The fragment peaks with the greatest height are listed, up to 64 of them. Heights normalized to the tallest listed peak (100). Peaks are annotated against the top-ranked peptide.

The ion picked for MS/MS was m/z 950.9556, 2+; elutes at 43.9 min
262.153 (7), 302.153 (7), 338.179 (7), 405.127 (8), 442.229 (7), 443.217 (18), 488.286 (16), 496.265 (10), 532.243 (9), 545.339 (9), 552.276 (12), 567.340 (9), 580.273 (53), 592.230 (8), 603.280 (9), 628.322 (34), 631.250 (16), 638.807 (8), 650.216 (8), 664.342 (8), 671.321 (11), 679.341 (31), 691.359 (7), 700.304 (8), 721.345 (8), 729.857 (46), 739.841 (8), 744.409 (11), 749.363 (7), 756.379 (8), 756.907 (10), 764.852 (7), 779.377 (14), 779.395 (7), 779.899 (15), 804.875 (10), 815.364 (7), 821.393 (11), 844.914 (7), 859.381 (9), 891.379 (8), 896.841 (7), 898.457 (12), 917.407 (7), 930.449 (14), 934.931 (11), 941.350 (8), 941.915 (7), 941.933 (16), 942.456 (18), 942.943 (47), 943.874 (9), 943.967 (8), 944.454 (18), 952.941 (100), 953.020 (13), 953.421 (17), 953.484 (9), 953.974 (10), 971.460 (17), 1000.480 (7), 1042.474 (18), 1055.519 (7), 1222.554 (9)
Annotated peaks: b(4) (443.217), y(4) (488.286), b(5) (580.273), y(10)-NH3²⁺ (603.280), b(6) (679.341), y(12)-NH3²⁺ (721.345), y(12)²⁺ (729.857), y(6) (744.409), y(13)²⁺ (779.395), y(8) (930.449), precursor-H2O²⁺ (941.933), precursor-NH3²⁺ (942.456), b(8)-H2O (953.421), b(8) (971.460), b(9) (1042.474), y(10) (1222.554)
Candidate peptides:
1. DVEVHVEYADQQNINK 99%
Mods: none
Molecular formula: C81H125N23O30
Monoisotopic mass: 1899.8963 Da
Mass error: +0.2 ppm
Matched intensity: 34%
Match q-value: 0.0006

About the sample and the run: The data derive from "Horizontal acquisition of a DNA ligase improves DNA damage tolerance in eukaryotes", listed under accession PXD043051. The biological source of the sample is Adineta vaga. Conditions of this sample: material: whole animal soluble protein extract. Proteolysis was carried out with trypsin. Instrument = timsTOF Pro.